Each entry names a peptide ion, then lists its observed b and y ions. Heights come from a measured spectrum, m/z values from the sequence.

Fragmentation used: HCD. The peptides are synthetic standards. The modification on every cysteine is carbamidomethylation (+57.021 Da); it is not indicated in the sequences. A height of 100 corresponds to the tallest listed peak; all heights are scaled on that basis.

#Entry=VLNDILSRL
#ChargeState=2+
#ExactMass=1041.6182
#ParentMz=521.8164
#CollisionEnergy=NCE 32
m/z (Th)  intensity  Ion
213.160  22  b2
288.203  2  y2
327.203  3  b3
375.235  16  y3
442.230  8  b4
488.319  38  y4
601.403  29  y5
716.430  26  y6
830.473  100  y7
943.557  15  y8

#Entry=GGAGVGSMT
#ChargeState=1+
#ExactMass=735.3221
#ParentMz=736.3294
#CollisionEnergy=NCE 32
m/z (Th)  intensity  Ion
186.087  8  b3
243.109  100  b4
251.106  27  y2
338.138  7  y3
342.177  51  b5
399.199  13  b6
486.231  17  b7
494.228  12  y5
551.249  7  y6
617.271  8  b8

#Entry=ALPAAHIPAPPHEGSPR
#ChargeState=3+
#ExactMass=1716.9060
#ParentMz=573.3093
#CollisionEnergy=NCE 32
m/z (Th)  intensity  Ion
175.119  5  y1
185.128  10  b2
272.172  1  y2
282.181  4  b3
341.667  9  y6++
390.193  11  y7++
416.225  14  y4
438.720  100  y8++
474.238  6  y9++
522.765  28  y10++
545.268  22  y5
561.314  7  b6
579.307  12  y11++
647.836  4  y12++
674.398  8  b7
682.327  17  y6
683.355  7  y13++
718.873  1  y14++
767.400  14  y15++
779.379  35  y7
842.488  9  b9
876.432  15  y8
947.469  4  y9
1044.522  77  y10
1157.606  4  y11

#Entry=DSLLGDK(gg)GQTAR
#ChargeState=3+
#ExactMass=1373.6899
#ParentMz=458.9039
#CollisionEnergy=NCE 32
m/z (Th)  intensity  Ion
175.119  13  y1
203.066  22  b2
246.156  12  y2
316.150  14  b3
347.204  31  y3
387.714  21  y6++
429.234  2  b4
445.228  27  y7++
473.739  38  y8++
475.262  17  y4
530.281  41  y9++
532.284  100  y5
586.823  4  y10++
774.422  14  y6
889.449  10  y7
946.470  33  y8
1059.554  2  y9